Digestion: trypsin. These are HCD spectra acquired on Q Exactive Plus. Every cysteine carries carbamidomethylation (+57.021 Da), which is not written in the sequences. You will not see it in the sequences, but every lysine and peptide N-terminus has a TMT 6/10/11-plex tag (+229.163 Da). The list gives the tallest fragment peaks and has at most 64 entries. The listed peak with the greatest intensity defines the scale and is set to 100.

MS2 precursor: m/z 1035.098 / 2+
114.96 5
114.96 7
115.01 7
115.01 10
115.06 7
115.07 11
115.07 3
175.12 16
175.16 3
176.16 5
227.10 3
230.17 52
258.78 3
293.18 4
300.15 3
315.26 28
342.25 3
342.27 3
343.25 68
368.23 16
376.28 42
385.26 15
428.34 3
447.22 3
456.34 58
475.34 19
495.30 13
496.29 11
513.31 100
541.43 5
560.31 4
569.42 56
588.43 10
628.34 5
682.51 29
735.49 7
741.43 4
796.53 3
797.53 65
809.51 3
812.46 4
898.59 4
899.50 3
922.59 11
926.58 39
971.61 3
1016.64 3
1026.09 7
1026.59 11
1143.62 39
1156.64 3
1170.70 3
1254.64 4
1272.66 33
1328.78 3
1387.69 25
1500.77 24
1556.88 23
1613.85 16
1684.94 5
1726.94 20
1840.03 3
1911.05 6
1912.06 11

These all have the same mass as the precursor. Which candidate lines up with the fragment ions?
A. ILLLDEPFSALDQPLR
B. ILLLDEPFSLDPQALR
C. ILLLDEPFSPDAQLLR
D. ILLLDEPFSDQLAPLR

Result: A, ILLLDEPFSALDQPLR.

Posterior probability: 99%
Assignments: 175.12 y1; 385.26 y3; 513.31 y4; 628.34 y5; 741.43 y6; 812.46 y7; 899.50 y8; 1143.62 y10; 1272.66 y11; 1387.69 y12; 1500.77 y13; 1613.85 y14; 1726.94 y15; 343.25 b1; 456.34 b2; 569.42 b3; 682.51 b4; 797.53 b5; 926.58 b6; 1170.70 b8; 1556.88 b12; 1684.94 b13; 368.23 y3-NH3; 495.30 y4-H2O; 496.29 y4-NH3; 1254.64 y11-H2O; 315.26 a1; 428.34 a2; 541.43 a3; 898.59 a6; 1026.09 p-H2O++; 1026.59 p-NH3++; 227.10 internal EP; 300.15 internal ALD; 230.17 intact tag